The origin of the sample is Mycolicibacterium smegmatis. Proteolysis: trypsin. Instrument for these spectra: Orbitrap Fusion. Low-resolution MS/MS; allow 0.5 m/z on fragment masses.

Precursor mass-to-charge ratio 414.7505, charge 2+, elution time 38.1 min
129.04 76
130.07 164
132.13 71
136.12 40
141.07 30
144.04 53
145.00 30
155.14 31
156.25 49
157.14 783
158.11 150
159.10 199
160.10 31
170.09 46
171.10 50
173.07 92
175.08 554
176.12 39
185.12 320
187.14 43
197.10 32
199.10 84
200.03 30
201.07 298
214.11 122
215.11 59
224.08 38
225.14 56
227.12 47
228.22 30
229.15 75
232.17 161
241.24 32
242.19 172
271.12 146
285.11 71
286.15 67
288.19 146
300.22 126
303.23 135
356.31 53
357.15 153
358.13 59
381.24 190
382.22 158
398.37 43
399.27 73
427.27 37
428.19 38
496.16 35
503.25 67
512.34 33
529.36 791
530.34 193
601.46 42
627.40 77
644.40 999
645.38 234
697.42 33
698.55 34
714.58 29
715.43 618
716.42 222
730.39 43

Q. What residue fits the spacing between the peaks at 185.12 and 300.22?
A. The two peaks differ by 115.10; this matches aspartate (D), residue mass 115.03.

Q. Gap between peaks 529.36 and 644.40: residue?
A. The spacing comes out at 115.04. That corresponds to aspartate (D), residue mass 115.03.

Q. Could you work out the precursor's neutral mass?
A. Using (m/z − 1.00728) × 2, the mass is 827.486 Da.

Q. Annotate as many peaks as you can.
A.
175.08 → y1 +R
288.19 → y2 +I
529.36 → y4 +IQ
644.40 → y5 +D
715.43 → y6 +A
185.12 → b2 +LA
300.22 → b3 +D
399.27 → y3-NH3
512.34 → y4-NH3
627.40 → y5-NH3
697.42 → y6-H2O
157.14 → a2 or y1-H2O
530.34 → y4 M+1
645.38 → y5 M+1
716.42 → y6 M+1

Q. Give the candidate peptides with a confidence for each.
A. LADIQIR [very strong, 99%]